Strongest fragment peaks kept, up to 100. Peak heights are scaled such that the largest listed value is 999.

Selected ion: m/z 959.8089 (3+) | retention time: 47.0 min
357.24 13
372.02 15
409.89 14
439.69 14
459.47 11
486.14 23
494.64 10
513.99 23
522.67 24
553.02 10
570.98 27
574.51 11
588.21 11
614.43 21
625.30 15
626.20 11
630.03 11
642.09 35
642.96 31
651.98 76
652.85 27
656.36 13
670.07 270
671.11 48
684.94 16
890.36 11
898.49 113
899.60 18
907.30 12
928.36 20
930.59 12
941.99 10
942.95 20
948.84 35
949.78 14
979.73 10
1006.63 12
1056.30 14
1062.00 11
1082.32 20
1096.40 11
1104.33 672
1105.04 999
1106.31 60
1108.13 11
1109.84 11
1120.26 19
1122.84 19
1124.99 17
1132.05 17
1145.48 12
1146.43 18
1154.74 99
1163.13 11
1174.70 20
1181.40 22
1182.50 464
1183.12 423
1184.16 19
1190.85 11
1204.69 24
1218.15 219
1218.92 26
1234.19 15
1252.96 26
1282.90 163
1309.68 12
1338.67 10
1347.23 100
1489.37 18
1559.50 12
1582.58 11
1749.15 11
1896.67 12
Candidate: ALEEAGVPTISVEDVTGFPEMMDGRVK
Conf.: 90%
Other possibilities: none found
PTMs: none
Molecular formula: C124H201N31O43S2
Error: +3.9 ppm
Cleavages seen: 7 of 26
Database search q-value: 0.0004
Taxon: Trichococcus patagoniensis
Residues the ladder does not order: A1-L2, P8-I10, S11-K27
Assignments:
  486.14 a5
  513.99 b5
  570.98 b6
  642.09 a7
  651.98 b7-H2O
  652.85 b7-H2O 13C
  670.07 b7
  671.11 b7 13C
  898.49 y25^3+
  948.84 y17^2+
  1104.33 y20^2+
  1182.50 y22^2+
  1218.15 y23^2+
  1282.90 y24^2+
  1347.23 y25^2+

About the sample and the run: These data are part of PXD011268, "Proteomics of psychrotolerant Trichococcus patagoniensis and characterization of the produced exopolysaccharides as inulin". Sample: Trichococcus patagoniensis. The sample: strain: DSM 18806T; material: cells; treatment: growth at 30 °C; extract: French press lysate, in-gel tryptic digest; fraction: gel slice b. The peptides result from digestion with trypsin. Spectra were recorded on LTQ Orbitrap using CID fragmentation. Low-resolution MS/MS; allow 0.5 m/z on fragment masses.